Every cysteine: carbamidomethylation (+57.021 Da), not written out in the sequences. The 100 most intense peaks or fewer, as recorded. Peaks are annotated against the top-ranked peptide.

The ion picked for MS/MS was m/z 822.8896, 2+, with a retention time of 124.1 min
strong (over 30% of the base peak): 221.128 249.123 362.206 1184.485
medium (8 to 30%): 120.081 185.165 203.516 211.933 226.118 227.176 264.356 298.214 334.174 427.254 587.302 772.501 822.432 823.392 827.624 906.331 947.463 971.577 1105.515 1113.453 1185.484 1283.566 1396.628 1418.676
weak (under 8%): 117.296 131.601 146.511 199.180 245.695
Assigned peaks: 249.123 b2; 221.128 a2; 362.206 b3; 1184.485 y10; 1113.453 y9; 587.302 y5; 1283.566 b11; 1396.628 y12; 1185.484 y10+i; 120.081 imm F; 226.118 int. PQ
Putative peptide: TFLVADNCHPQTIE
ID confidence: highly likely, 90%
Molecular formula: C71H109N19O24S
Theoretical neutral mass: 1643.7614 Da
Mass error: +2.0 ppm
Share of listed intensity explained: 61%
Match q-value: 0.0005
Neutral mass: 1643.765 Da

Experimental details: Species sampled: Physcomitrium patens. 15N metabolic labelling of protonema, mill homogenisation, SDS extraction, FASP tryptic digestion; nanoLC C18 50 cm gradient on Q Exactive Plus, positive mode, top-12 HCD data-dependent acquisition. Conditions of this sample: material: protonema; treatment: low light; mixed genotypes: wild type background (plastid roGFP2 sensor line) and gr1 knockout. Cleavage enzyme: trypsin. Acquired with HCD fragmentation.